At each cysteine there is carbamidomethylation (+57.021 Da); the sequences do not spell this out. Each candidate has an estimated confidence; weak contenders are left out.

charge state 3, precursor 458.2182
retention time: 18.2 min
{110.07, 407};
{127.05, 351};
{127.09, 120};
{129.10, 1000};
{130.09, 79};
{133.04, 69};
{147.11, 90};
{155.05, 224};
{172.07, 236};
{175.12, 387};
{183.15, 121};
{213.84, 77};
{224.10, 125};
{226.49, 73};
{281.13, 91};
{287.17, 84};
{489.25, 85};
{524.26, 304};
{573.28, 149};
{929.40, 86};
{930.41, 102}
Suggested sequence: GNGPCNAERLER
Confidence: 90%
Monoisotopic mass: 1371.6313 Da; From protein: 1,2-phenylacetyl-CoA epoxidase subunit A (paaA, A0AAJ5VD30); Protein positions: 283-294; Observed mass: 1371.633 Da
Annotated peaks:
mz,ion
133.04,imm. C(cam)
155.05,b2-17
172.07,b2
175.12,y1
287.17,y4^2
524.26,y8^2

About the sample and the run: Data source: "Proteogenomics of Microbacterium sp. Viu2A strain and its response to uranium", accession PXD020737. This sample is of Microbacterium sp. origin. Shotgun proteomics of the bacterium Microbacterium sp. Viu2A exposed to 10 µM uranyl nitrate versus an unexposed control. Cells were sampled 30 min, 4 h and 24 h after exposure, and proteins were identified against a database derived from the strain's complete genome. Sample details: strain: Viu2A. Digestion protease: trypsin. Mass spectrometer used: Q Exactive HF.